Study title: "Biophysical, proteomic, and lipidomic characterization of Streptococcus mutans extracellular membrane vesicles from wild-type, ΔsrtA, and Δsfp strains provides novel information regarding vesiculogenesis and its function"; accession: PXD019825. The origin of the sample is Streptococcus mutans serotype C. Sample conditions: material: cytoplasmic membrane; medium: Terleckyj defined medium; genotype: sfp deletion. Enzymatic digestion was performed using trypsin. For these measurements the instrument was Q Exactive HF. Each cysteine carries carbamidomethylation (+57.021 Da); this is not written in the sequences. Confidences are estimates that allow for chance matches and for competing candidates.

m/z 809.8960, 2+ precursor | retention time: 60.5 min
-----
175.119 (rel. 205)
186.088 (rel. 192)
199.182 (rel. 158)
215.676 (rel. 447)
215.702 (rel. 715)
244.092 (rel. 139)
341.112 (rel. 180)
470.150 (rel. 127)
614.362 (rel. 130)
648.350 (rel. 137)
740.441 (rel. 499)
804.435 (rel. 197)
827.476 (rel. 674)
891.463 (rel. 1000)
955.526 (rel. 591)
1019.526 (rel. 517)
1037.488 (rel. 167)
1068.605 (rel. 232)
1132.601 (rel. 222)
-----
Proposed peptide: ANGDELQSGVNM[Oxidation]LVR
Match probability: 99%
Modified residues: oxidation on M12; Formula: C65H111N21O25S; Calculated monoisotopic mass: 1617.7781 Da; Share of listed intensity explained: 73%; Cleavages seen: 7 of 14; Neutral mass: 1617.777 Da; Residues whose order the peaks leave open: A1-N2, G3-E5, G9-V10, N11-V14
Fragment matches: 891.463: y8, 827.476: y8-CH4SO, 955.526: y9-CH4SO, 1019.526: y9, 740.441: y7-CH4SO, 1068.605: y10-CH4SO, 1132.601: y10, 175.119: y1, 804.435: y7, 186.088: b2, 341.112: b4-NH3, 648.350: y5, 470.150: b5-NH3